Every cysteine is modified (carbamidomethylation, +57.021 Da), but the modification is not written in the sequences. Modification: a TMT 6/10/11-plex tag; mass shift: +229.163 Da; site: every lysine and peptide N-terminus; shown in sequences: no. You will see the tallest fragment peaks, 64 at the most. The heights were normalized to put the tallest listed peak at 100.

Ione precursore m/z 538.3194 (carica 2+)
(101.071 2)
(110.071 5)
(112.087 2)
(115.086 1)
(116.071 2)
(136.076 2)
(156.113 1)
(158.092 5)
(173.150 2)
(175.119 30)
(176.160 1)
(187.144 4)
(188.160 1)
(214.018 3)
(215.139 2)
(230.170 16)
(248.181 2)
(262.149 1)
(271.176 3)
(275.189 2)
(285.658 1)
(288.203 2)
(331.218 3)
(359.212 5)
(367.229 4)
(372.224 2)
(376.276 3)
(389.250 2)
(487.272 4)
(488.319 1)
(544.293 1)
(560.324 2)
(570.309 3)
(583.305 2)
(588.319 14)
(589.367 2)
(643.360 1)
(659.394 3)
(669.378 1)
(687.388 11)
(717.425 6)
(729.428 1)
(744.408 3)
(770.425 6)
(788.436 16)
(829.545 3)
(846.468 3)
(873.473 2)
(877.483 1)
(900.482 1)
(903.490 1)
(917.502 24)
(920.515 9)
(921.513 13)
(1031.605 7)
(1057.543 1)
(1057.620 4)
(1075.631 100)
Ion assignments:
immonium Q: 101.071
immonium R-NH3: 112.087
y1-NH3: 158.092
y1: 175.119
cleaved tag: 230.170
y2-NH3: 271.176
y2: 288.203
a1: 331.218
b1: 359.212
y3-NH3: 372.224
y3: 389.250
b2: 487.272
y4: 488.319
a3: 560.324
b3-H2O: 570.309
b3: 588.319
y5: 589.367
a4: 659.394
b4-H2O: 669.378
b4: 687.388
y6: 717.425
b5-H2O: 770.425
b5: 788.436
precursor: 1075.631
Best hit: EQTVTIR
Probability correct: 99%
PTMs: only the fixed ones; Molecular formula: C43[13C]4H83N12[15N]O15; Intensity explained: 68%; Bond coverage: 6 of 6; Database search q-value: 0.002; Protein's organism: Homo sapiens; Stretches of unproven order: none

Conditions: The biological material was derived from Homo sapiens. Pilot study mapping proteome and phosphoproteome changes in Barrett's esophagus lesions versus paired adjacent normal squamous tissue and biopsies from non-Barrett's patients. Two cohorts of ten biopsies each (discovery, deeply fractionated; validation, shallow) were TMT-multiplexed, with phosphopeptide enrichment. The sample: material: esophageal biopsy; multiplexed: Barrett's esophagus, paired adjacent normal and non-Barrett's control biopsies. Proteins were cut into peptides with trypsin. Tandem mass spectra were obtained on Q Exactive HF-X. These are deconvoluted peaks, so an ion of higher charge, the precursor included, can appear at its 1+ m/z.